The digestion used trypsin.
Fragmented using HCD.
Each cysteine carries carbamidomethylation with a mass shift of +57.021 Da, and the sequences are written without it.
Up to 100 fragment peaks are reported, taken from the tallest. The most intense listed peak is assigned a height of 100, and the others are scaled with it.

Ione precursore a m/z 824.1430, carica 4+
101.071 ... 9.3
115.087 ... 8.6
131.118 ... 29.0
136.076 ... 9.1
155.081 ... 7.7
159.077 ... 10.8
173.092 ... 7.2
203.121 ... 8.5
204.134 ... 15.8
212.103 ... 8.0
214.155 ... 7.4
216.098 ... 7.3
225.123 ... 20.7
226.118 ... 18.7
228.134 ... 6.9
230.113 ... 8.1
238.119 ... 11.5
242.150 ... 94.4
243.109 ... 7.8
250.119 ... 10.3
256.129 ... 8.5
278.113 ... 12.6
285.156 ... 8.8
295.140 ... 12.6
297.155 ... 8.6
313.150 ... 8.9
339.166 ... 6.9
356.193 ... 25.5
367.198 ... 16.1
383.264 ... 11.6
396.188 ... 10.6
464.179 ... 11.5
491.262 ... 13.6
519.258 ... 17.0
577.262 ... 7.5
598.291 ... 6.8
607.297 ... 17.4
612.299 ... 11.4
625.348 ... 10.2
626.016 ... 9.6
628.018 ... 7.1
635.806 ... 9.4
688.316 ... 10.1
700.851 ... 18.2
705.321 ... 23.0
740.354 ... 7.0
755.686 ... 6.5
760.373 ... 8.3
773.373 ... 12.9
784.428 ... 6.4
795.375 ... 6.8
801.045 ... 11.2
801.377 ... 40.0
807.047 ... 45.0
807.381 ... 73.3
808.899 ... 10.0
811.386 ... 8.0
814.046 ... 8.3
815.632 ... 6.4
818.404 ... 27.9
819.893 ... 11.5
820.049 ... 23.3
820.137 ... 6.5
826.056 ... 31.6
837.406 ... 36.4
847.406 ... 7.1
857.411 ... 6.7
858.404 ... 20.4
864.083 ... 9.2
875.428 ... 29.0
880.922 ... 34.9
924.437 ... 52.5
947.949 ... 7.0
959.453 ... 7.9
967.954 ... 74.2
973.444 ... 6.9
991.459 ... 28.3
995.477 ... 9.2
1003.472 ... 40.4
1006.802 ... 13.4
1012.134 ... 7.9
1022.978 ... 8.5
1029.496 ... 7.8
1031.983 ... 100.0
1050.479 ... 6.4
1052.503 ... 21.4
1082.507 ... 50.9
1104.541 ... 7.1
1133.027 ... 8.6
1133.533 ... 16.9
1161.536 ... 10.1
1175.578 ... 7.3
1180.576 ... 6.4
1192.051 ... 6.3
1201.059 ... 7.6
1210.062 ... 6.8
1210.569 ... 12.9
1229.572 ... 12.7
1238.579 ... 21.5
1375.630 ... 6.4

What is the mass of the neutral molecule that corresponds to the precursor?
Neutral mass: 3292.543 Da; formula: (m/z − 1.00728) × 4.

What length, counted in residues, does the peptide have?
The peptide is 34 residues long.

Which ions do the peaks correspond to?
[(204.134, "y2 +GK"), (367.198, "y3 +Y"), (612.299, "y6 +SSA"), (740.354, "y7 +Q"), (995.477, "y10 +GPT"), (1052.503, "y11 +G"), (1238.579, "y12 +W"), (1375.630, "y13 +H"), (688.316, "y13^2"), (773.373, "y15^2 +GL"), (808.899, "y16^2 +A"), (837.406, "y17^2 +G"), (880.922, "y18^2 +S"), (924.437, "y19^2 +S"), (967.954, "y20^2 +S"), (1003.472, "y21^2 +A"), (1031.983, "y22^2 +G"), (1082.507, "y23^2 +T"), (1133.027, "y24^2 +T"), (755.686, "y24^3"), (1161.536, "y25^2 +G"), (1210.062, "y26^2 +P"), (807.047, "y26^3"), (826.056, "y27^3 +G"), (242.150, "b2 +LQ"), (356.193, "b3 +N"), (519.258, "b4 +Y"), (705.321, "b6 +GE"), (818.404, "b7 +L"), (875.428, "b8 +G"), (1029.496, "b10 +PG"), (1022.978, "y22-H2O^2"), (1201.059, "y26-H2O^2"), (1229.572, "y27-H2O^2"), (225.123, "b2-NH3"), (339.166, "b3-NH3"), (801.377, "b7-NH3"), (857.411, "b8-H2O"), (858.404, "b8-NH3"), (214.155, "a2"), (491.262, "a4"), (819.893, "p-NH3^4"), (155.081, "internal GP"), (159.077, "internal GT"), (212.103, "internal GPG"), (216.098, "internal QS"), (230.113, "internal TQ"), (238.119, "internal PGT-H2O"), (243.109, "internal QN"), (250.119, "internal NY-CO"), (256.129, "internal PGT"), (278.113, "internal NY"), (313.150, "internal GPGT"), (464.179, "internal NYGE"), (101.071, "Imm-Q"), (136.076, "Imm-Y"), (807.381, "y26^3+i"), (820.137, "p-NH3^4+i"), (1133.533, "y24^2+i"), (1210.569, "y26^2+i")]

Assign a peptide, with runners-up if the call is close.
{"LQNYGELGPGTTGASSSGAGLHWGGPTQSSAYGK": 0.99}

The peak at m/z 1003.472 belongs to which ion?
The peak at m/z 1003.472 belongs to y21^2, i.e. the last 21 residues (ASSSGAGLHWGGPTQSSAYGK), charge 2+.

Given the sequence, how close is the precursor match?
Theoretical m/z = 824.1419, thus error = +1.3 ppm.

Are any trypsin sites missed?
None present.